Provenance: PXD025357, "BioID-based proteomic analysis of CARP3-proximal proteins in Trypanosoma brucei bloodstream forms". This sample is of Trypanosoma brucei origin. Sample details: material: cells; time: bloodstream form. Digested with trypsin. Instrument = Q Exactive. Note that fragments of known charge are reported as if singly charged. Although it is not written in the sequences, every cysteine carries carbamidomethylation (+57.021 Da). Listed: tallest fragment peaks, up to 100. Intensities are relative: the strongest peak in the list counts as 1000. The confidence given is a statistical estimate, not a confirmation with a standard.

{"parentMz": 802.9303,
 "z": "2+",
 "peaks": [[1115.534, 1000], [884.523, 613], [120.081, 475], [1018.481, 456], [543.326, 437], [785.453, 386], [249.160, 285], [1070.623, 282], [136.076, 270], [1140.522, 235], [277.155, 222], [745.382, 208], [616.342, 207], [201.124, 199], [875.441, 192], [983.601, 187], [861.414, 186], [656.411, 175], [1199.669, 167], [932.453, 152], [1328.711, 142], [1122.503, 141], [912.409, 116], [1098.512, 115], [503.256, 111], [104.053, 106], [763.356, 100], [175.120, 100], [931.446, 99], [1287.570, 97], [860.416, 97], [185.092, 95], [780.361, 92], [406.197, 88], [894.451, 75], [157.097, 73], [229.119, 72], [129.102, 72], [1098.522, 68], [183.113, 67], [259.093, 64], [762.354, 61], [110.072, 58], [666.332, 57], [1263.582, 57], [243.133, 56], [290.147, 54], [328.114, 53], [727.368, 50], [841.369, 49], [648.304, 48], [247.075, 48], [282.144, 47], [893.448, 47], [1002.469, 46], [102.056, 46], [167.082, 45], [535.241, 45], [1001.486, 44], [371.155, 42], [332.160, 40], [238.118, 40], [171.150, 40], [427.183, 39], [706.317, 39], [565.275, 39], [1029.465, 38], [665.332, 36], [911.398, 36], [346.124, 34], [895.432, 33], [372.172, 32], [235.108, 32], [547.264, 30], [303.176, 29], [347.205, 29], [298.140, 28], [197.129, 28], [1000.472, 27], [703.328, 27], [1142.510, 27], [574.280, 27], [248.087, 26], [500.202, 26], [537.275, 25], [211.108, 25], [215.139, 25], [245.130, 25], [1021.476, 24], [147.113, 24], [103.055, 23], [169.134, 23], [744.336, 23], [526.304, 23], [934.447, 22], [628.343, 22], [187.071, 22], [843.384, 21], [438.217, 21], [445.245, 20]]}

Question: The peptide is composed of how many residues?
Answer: 14 residues long.

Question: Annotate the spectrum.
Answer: 175.12 [y_1+ +R], 347.21 [y_3+ +AT], 543.33 [y_5+ +PV], 656.41 [y_6+ +I], 785.45 [y_7+ +E], 884.52 [y_8+ +V], 983.60 [y_9+ +V], 1070.62 [y_10+ +S], 1199.67 [y_11+ +E], 1328.71 [y_12+ +E], 277.16 [b_2+ +YL], 406.20 [b_3+ +E], 535.24 [b_4+ +E], 526.30 [y_5-NH3+], 703.33 [b_6-H2O+], 931.45 [b_8-H2O+], 249.16 [a_2+], 328.11 [int. EES-H2O], 346.12 [int. EES], 102.06 [immonium E], 136.08 [immonium Y]

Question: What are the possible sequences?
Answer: YLEESVVEIPVATR 0.99